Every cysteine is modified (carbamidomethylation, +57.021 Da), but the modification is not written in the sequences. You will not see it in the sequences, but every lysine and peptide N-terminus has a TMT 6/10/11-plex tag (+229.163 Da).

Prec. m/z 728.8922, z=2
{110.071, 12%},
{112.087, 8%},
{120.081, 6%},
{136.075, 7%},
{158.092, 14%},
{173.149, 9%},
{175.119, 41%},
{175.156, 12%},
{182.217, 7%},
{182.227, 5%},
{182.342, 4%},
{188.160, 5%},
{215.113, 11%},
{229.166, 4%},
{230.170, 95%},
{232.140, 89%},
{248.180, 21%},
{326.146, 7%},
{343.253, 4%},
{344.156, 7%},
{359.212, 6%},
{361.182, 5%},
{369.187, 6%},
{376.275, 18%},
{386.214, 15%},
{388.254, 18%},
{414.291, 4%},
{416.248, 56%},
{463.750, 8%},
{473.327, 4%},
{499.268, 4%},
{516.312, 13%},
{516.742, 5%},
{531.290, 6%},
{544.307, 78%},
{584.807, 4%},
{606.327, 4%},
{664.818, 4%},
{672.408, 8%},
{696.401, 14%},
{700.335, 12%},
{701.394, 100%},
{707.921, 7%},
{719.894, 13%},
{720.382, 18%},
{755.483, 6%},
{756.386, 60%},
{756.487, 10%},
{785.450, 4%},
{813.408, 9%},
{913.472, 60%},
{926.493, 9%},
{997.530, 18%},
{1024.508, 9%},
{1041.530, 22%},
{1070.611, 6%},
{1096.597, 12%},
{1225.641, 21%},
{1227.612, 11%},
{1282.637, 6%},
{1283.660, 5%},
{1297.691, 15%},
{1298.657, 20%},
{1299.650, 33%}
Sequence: WQPDGLAVEGR
How sure: 99%
Mods: only the fixed ones; Elemental formula: C62[13C]4H102N17[15N]O19; Theoretical neutral mass: 1455.7673 Da; Precursor error: +1.7 ppm; Explained intensity: 69%; Bond coverage: 9 of 10; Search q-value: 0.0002; Neutral mass: 1455.770 Da; Order not shown by the fragments: P3-D4
Fragment ions:
{110.071, 12%} <none>,
{112.087, 8%} <immonium R-17>,
{120.081, 6%} <none>,
{136.075, 7%} <none>,
{158.092, 14%} <y1-17>,
{173.149, 9%} <none>,
{175.119, 41%} <y1>,
{175.156, 12%} <none>,
{182.217, 7%} <none>,
{182.227, 5%} <none>,
{182.342, 4%} <none>,
{188.160, 5%} <none>,
{215.113, 11%} <y2-17>,
{229.166, 4%} <none>,
{230.170, 95%} <cleaved tag>,
{232.140, 89%} <y2>,
{248.180, 21%} <none>,
{326.146, 7%} <none>,
{343.253, 4%} <none>,
{344.156, 7%} <y3-17>,
{359.212, 6%} <none>,
{361.182, 5%} <y3>,
{369.187, 6%} <none>,
{376.275, 18%} <none>,
{386.214, 15%} <none>,
{388.254, 18%} <a1>,
{414.291, 4%} <none>,
{416.248, 56%} <b1>,
{463.750, 8%} <none>,
{473.327, 4%} <none>,
{499.268, 4%} <none>,
{516.312, 13%} <a2>,
{516.742, 5%} <none>,
{531.290, 6%} <y5>,
{544.307, 78%} <b2>,
{584.807, 4%} <none>,
{606.327, 4%} <none>,
{664.818, 4%} <none>,
{672.408, 8%} <none>,
{696.401, 14%} <none>,
{700.335, 12%} <none>,
{701.394, 100%} <y7>,
{707.921, 7%} <none>,
{719.894, 13%} <none>,
{720.382, 18%} <p-17(2+)>,
{755.483, 6%} <none>,
{756.386, 60%} <b4>,
{756.487, 10%} <none>,
{785.450, 4%} <none>,
{813.408, 9%} <b5>,
{913.472, 60%} <y9>,
{926.493, 9%} <b6>,
{997.530, 18%} <b7>,
{1024.508, 9%} <y10-17>,
{1041.530, 22%} <y10>,
{1070.611, 6%} <none>,
{1096.597, 12%} <b8>,
{1225.641, 21%} <b9>,
{1227.612, 11%} <none>,
{1282.637, 6%} <none>,
{1283.660, 5%} <none>,
{1297.691, 15%} <none>,
{1298.657, 20%} <none>,
{1299.650, 33%} <none>

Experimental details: In terms of species, the sample is from Oceanidesulfovibrio marinus. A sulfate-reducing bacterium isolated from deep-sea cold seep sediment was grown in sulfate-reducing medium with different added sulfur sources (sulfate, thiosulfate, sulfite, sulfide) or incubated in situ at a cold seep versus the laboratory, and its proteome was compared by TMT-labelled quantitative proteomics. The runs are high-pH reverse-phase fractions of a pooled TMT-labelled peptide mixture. The sample: run type: fraction series; strain: CS1; material: cells. Proteins were cut into peptides with trypsin. The instrument was Q Exactive Plus, and the fragmentation method was HCD.